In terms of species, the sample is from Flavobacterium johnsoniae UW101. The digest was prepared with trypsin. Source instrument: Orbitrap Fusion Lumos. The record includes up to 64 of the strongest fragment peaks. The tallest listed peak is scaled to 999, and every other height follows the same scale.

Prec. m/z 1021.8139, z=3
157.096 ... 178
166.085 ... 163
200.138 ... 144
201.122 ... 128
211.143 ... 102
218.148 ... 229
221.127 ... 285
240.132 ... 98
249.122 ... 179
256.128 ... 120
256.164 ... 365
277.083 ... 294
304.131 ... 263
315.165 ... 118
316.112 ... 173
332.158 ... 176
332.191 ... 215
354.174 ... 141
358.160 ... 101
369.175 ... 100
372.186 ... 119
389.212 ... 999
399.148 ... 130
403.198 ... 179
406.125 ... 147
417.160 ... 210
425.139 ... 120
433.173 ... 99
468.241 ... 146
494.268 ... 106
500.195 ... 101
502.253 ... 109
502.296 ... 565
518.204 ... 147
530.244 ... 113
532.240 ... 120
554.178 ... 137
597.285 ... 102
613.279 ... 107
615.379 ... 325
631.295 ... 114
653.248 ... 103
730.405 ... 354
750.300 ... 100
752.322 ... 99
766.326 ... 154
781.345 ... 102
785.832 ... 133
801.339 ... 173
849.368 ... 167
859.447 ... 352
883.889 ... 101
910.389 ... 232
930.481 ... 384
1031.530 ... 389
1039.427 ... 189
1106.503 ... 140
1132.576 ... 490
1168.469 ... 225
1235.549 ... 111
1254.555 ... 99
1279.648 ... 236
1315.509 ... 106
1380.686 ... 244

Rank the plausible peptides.
VGVM(ox)EEGTVVHDGDEITFTTAEDIIGNAK
Match probability: 99%

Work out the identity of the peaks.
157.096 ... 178 b2
166.085 ... 163 ?
200.138 ... 144 y2-H2O
201.122 ... 128 y2-NH3
211.143 ... 102 ?
218.148 ... 229 y2
221.127 ... 285 int(TF-CO)
240.132 ... 98 ?
249.122 ... 179 int(TF)
256.128 ... 120 ?
256.164 ... 365 b3
277.083 ... 294 int(M(ox)E)
304.131 ... 263 int(GVM(ox))
315.165 ... 118 y3-NH3
316.112 ... 173 int(EEG)
332.158 ... 176 ?
332.191 ... 215 y3
354.174 ... 141 ?
358.160 ... 101 int(DEI)
369.175 ... 100 ?
372.186 ... 119 y4-NH3
389.212 ... 999 y4
399.148 ... 130 ?
403.198 ... 179 b4
406.125 ... 147 int(M(ox)EE)
417.160 ... 210 int(EEGT)
425.139 ... 120 int(HDGD)
433.173 ... 99 int(GVM(ox)E)
468.241 ... 146 b5-CH4SO
494.268 ... 106 ?
500.195 ... 101 ?
502.253 ... 109 ?
502.296 ... 565 y5
518.204 ... 147 ?
530.244 ... 113 ?
532.240 ... 120 b5
554.178 ... 137 ?
597.285 ... 102 b6-CH4SO
613.279 ... 107 ?
615.379 ... 325 y6
631.295 ... 114 ?
653.248 ... 103 ?
730.405 ... 354 y7
750.300 ... 100 ?
752.322 ... 99 ?
766.326 ... 154 ?
781.345 ... 102 ?
785.832 ... 133 b15^2
801.339 ... 173 b8-H2O
849.368 ... 167 ?
859.447 ... 352 y8
883.889 ... 101 b17-H2O^2
910.389 ... 232 ?
930.481 ... 384 y9
1031.530 ... 389 y10
1039.427 ... 189 ?
1106.503 ... 140 ?
1132.576 ... 490 y11
1168.469 ... 225 ?
1235.549 ... 111 ?
1254.555 ... 99 ?
1279.648 ... 236 y12
1315.509 ... 106 ?
1380.686 ... 244 y13

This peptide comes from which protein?
Pyruvate kinase (Fjoh_1141, A5FKV1), residues 77 to 105.

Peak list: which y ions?
y2, y3, y4, y5, y6, y7, y8, y9, y10, y11, y12 and y13.

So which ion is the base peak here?
The peak at m/z 389.212 is assigned to y4, which represents the last 4 residues (GNAK), charge 1+.